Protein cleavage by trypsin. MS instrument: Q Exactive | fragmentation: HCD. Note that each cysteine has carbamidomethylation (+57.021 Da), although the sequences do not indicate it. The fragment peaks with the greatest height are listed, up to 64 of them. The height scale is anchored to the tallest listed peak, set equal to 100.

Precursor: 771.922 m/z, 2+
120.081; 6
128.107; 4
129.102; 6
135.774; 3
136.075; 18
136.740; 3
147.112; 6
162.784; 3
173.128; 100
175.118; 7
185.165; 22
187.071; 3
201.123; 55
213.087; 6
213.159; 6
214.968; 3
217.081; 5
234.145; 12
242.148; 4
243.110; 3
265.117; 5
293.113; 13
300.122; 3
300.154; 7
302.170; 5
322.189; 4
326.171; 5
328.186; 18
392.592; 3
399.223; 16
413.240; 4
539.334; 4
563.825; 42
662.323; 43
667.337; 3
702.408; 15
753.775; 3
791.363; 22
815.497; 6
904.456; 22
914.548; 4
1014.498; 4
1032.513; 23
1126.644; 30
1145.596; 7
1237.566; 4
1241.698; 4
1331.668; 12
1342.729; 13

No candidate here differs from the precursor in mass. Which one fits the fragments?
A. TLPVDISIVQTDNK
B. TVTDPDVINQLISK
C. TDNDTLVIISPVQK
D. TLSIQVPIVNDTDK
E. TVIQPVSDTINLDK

Option B, TVTDPDVINQLISK.

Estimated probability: 99%
Peak labels: 147.11: y1; 234.15: y2; 702.41: y6; 815.50: y7; 1126.64: y10; 563.83: y10²⁺; 1342.73: y12; 201.12: b2; 302.17: b3; 129.10: y1-H2O; 173.13: a2; 213.09: internal-DP; 217.08: internal-TD; 242.15: internal-QL; 243.11: internal-NQ; 667.34: internal-PDVINQ
Likely interfering peptide: LVDALQLEPNEFR (2+), giving 175.12: y1; 213.16: b2; 322.19: y2; 328.19: b3; 399.22: b4; 662.32: y5; 791.36: y6; 904.46: y7; 1032.51: y8; 1145.60: y9